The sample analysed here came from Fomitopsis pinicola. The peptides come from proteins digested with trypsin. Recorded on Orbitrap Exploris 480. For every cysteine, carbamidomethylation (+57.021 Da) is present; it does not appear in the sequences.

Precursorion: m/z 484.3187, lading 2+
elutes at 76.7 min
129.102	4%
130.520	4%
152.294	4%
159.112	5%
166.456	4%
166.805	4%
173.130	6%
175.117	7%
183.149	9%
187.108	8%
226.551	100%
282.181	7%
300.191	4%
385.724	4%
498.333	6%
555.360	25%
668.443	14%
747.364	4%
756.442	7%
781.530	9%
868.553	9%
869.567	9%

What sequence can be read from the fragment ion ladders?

Precursor m/z 484.3187 at 2+ works out to 966.623 Da neutral mass.

y-ion ladder, read starting at the C-terminus, from H2O plus a proton (19.018):
y1 175.117: +156.099 = R
y? 498.333: +323.216 = an open gap
y? 555.360: +57.027 = G
y? 668.443: +113.083 = L/I
y? 781.530: +113.087 = L/I
y? 868.553: +87.023 = S
Subtract the last y ion from the whole peptide (MH+): 99.08 = V

b series, read from the N-terminus, starting from a proton (1.007):
b2 187.108: +186.101 = a mass that would fit S + V
b3 300.191: +113.083 = L/I

So far the sequence reads VSLLG[323.216 Da]R, with masses in place of the unread parts. Any L could be I.

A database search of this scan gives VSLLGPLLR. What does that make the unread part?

323.216 = PLL (calculated 323.221)
The peptide's calculated mass is 966.623 Da.

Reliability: 99%
Interpreted peaks: 175.117: y1+ +R, 498.333: y4+ +PLL, 555.360: y5+ +G, 668.443: y6+ +L, 781.530: y7+ +L, 868.553: y8+ +S, 187.108: b2+ +VS, 300.191: b3+ +L, 282.181: b3-H2O+, 159.112: a2+